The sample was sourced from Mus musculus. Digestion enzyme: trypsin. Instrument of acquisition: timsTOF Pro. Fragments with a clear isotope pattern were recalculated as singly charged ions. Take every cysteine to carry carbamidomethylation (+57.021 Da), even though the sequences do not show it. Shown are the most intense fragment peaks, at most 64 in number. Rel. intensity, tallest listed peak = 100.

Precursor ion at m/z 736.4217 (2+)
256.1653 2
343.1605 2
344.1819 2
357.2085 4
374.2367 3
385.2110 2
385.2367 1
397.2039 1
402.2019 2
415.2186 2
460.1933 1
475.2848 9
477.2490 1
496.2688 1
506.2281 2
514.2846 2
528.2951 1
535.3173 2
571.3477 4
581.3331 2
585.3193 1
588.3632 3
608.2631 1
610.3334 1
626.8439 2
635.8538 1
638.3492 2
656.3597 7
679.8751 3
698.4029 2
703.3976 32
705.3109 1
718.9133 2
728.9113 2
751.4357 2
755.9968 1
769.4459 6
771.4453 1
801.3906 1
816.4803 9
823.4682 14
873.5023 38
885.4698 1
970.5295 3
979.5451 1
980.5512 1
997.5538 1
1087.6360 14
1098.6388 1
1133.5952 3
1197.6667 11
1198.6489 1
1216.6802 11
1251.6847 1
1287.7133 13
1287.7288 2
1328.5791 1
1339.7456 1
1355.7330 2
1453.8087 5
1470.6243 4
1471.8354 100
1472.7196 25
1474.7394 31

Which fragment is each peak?
y3 at 374.2367, y4 at 475.2848, y5 at 588.3632, y6 at 703.3976, y7 at 816.4803, y8 at 873.5023, y9 at 1087.6360, y10 at 1216.6802, y11 at 1287.7133, y12²⁺ at 679.8751, b3 at 256.1653, b4 at 385.2110, b6 at 656.3597, b7 at 769.4459, b9 at 997.5538, y3-NH3 at 357.2085, y5-NH3 at 571.3477, y9-H2O²⁺ at 535.3173, y10-H2O at 1198.6489, y11-NH3²⁺ at 635.8538, b5-H2O at 581.3331, b6-H2O at 638.3492, b7-H2O at 751.4357, b9-H2O at 979.5451, precursor at 1471.8354, int(EK[+86.0368]) at 344.1819, int(AEK[+86.0368]) at 415.2186, int(EK[+86.0368]GI) at 514.2846, b9-H2O isotope at 980.5512

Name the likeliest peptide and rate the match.
LAAEK[+86.0368]GIDLTQVK
Reliability: 90%
Close rivals: nothing close

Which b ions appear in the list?
b3, b4, b6, b7 and b9.

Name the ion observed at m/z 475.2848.
m/z 475.2848 is due to y4, that is, the last 4 residues (TQVK), charge 1+.

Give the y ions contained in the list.
y3, y4, y5, y6, y7, y8, y9, y10, y11 and y12.